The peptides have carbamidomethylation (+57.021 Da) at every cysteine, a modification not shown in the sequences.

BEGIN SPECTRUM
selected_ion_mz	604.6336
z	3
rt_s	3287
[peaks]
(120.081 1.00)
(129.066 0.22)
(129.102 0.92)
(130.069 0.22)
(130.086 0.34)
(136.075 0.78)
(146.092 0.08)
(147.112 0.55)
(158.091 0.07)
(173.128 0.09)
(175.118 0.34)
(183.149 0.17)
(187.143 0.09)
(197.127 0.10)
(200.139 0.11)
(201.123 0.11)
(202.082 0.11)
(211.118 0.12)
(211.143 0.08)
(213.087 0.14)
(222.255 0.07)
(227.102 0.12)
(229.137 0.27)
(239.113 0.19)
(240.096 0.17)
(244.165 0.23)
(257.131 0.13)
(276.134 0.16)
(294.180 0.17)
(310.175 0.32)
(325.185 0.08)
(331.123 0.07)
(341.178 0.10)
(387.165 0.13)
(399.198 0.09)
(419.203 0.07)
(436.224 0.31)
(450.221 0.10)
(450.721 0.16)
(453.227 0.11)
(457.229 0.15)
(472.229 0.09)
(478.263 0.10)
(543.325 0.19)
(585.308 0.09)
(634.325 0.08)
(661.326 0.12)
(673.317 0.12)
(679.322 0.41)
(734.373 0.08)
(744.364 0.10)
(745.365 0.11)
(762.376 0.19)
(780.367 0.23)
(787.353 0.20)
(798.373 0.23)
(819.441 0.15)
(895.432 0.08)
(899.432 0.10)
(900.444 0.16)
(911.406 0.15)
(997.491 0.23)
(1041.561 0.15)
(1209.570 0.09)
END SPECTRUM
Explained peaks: 147.112 (y1); 294.180 (y2); 673.317 (y5); 787.353 (y6); 900.444 (y7); 450.721 (y7++); 997.491 (y8); 1209.570 (y10); 129.102 (y1-H2O); 130.086 (y1-NH3); 239.113 (b2-H2O); 240.096 (b2-NH3); 387.165 (b3-NH3); 585.308 (b5-H2O); 798.373 (b7-NH3); 399.198 (b7-H2O++); 895.432 (b8-NH3); 325.185 (internal PLN); 331.123 (internal NSE); 341.178 (internal KPD); 120.081 (Imm-F); 136.075 (Imm-Y)
Likeliest peptide: QQFAKPDPLNSEYFK (99%)
Modifications: none; Chemical formula: C84H122N20O25; Calculated mass: 1810.8890 Da; Cleavages seen: 7 of 14; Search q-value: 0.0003; Precursor neutral mass: 1810.879 Da
Likely interfering peptide: FDRLETHMTPEMFR [z=3] - 175.118 (y1); 419.203 (b3); 453.227 (y3); 661.326 (b5); 679.322 (y5); 762.376 (b6); 780.367 (y6); 899.432 (b7); 911.406 (y7)

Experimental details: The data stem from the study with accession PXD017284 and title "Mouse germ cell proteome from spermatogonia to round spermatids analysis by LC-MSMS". The sample derives from Mus musculus. Recorded for this sample: material: male germ cells; fraction: fraction 3. Enzymatic digestion was performed using trypsin. How were the spectra acquired? On Q Exactive HF, using HCD.